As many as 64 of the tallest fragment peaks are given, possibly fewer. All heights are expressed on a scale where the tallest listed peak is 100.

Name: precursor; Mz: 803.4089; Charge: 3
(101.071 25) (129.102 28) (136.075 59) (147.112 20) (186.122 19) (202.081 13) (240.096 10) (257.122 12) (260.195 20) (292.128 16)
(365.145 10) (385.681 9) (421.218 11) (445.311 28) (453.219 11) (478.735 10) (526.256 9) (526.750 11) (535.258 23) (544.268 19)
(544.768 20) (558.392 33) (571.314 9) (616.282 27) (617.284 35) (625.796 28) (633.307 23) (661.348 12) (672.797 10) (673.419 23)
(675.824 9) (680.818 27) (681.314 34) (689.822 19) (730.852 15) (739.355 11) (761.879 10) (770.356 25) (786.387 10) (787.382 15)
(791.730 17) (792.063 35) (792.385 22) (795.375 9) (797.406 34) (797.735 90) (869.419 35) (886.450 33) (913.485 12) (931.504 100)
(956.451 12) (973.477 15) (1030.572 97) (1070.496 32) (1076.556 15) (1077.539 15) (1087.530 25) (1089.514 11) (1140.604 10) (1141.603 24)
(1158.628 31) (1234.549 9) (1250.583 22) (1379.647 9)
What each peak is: 101.07 = a1 | 129.10 = y1-H2O | 136.08 = immonium Y | 147.11 = y1 | 186.12 = internal-GK | 202.08 = internal-SN | 240.10 = b2-NH3 | 257.12 = b2 | 260.20 = y2 | 292.13 = internal-YQ | 365.15 = internal-SNY | 385.68 = b7-NH3^2 | 445.31 = y4 | 453.22 = b4-NH3 | 478.74 = b9-NH3^2 | 535.26 = b10-H2O^2 | 544.27 = b10^2 | 544.77 = b10^2 13C | 558.39 = y5 | 616.28 = b5-NH3 | 617.28 = b11-NH3^2 | 625.80 = b11^2 | 633.31 = b5 | 661.35 = y11^2 | 673.42 = y6 | 680.82 = b12-H2O^2 | 681.31 = b12-NH3^2 | 689.82 = b12^2 | 730.85 = b13-NH3^2 | 739.36 = b13^2 | 761.88 = y13^2 | 770.36 = b7-NH3 | 787.38 = b7 | 797.41 = precursor-H2O^3 | 797.74 = precursor-NH3^3 | 869.42 = b8-NH3 | 886.45 = b8 | 913.49 = y8-H2O | 931.50 = y8 | 956.45 = b9-NH3 | 973.48 = b9 | 1030.57 = y9 | 1070.50 = b10-NH3 | 1076.56 = y19^2 | 1087.53 = b10 | 1141.60 = y10-NH3 | 1158.63 = y10 | 1250.58 = b11
Peptide call: QQGRYPGVSNYQVEEDIGKLK
Certainty: confident, 99%
Mods: none | Matched intensity: 86% | Bonds covered: 14 of 20 | Source protein: NEDD8-activating enzyme E1 regulatory subunit (NAE1, Q13564) | Measured neutral mass: 2407.205 Da | Order not shown by the fragments: G3-Y5, P6-G7, G18-K19

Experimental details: The sample under study is from Homo sapiens. Sample details: extract: whole proteome; method: triplex SILAC (light/medium/heavy), basic reversed-phase fractionation, Q Exactive; silac mix: light lenalidomide 1 uM, medium lenalidomide 10 uM, heavy DMSO; fraction: 23. The proteins had been digested by trypsin. The technique used to fragment the peptides was HCD.